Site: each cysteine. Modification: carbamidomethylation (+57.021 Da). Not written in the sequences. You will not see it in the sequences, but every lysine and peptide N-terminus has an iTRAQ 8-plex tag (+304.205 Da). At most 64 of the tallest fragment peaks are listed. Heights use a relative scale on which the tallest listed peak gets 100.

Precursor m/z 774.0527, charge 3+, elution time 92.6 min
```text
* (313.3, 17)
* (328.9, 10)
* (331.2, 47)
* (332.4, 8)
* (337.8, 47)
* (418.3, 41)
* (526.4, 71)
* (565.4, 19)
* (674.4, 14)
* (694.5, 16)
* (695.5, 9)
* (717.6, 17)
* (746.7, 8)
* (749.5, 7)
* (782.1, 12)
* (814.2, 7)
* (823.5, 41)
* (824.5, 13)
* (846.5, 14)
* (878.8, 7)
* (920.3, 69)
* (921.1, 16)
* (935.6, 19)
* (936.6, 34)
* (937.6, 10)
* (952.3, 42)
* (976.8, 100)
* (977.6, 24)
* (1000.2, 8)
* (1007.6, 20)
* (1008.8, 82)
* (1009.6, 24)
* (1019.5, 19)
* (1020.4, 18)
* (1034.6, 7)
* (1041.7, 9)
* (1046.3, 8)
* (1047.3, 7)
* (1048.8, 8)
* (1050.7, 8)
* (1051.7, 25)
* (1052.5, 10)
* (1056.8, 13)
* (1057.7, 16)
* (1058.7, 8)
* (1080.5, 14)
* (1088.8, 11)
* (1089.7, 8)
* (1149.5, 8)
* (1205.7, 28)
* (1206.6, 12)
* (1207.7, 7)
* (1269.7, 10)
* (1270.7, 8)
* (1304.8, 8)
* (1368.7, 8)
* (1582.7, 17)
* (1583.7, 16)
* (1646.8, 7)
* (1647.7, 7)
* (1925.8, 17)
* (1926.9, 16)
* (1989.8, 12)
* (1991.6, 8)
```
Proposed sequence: LFEELAM(ox)DVYDEVDRR - very high
PTMs: oxidation on M7 | Elemental formula: C94[13C]7H158N25[15N]O34S | Monoisotopic mass: 2319.1360 Da | Precursor error: +0.1 ppm | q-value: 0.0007 | Neutral mass: 2319.136 Da | Order not shown by the fragments: M7-D8, Y10-D11, E12-D14
Identified fragments:
y(2) +RR: 331.2
y(5) +EVD: 674.4
y(5)(2+): 337.8
y(8) +VYD: 1051.7
y(8)(2+): 526.4
y(12)(2+): 749.5
y(13)(2+) +E: 814.2
y(14)(2+) +E: 878.8
y(15)(2+) +F: 952.3
b(1) +L: 418.3
b(2) +F: 565.4
b(3) +E: 694.5
b(4) +E: 823.5
b(5) +L: 936.6
b(6) +A: 1007.6
b(8) +M(ox)D: 1269.7
b(9) +V: 1368.7
b(11) +YD: 1646.8
y(2)-18: 313.3
y(8)-17: 1034.6
y(9)-17: 1149.5
b(3) M+1: 695.5
b(4) M+1: 824.5
b(5) M+1: 937.6
y(8) M+1: 1052.5
b(8) M+1: 1270.7
b(11) M+1: 1647.7

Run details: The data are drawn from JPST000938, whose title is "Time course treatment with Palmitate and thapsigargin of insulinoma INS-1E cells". The sample under study is from Rattus rattus. The proteins were cleaved with trypsin. Note that the data were acquired on LTQ Orbitrap Velos with CID fragmentation. Fragment tolerance: 0.5 m/z.